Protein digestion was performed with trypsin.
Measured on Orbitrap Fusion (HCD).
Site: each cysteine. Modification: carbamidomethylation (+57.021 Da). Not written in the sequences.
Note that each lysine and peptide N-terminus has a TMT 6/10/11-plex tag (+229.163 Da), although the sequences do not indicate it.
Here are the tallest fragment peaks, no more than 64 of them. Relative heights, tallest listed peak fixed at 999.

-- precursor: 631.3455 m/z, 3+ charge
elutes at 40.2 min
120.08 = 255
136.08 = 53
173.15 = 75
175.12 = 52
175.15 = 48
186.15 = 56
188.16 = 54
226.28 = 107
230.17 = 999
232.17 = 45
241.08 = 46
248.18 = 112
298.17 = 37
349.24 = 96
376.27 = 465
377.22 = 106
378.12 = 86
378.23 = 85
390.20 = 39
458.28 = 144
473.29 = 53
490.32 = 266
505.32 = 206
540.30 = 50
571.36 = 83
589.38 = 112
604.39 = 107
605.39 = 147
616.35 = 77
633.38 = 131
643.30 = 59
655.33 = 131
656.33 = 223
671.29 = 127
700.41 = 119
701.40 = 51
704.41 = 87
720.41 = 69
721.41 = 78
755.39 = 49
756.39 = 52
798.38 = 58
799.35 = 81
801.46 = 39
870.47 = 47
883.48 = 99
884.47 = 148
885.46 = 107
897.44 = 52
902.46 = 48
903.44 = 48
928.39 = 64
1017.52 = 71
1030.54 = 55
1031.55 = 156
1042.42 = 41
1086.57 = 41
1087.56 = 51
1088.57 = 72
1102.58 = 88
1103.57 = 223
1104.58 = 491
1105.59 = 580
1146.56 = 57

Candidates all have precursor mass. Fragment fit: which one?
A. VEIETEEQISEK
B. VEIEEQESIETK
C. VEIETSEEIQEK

Chosen: C (VEIETSEEIQEK). Matched fragment ions of the b and y series: 6 for A, 5 for B and 9 for C.

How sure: secure, 99%
What each peak is: 230.17 intact tag | 376.27 y1 | 458.28 b2 | 505.32 y2 | 571.36 b3 | 616.35 y3-NH3 | 633.38 y3 | 700.41 b4 | 801.46 b5 | 870.47 b6-H2O | 1017.52 b7 | 1146.56 b8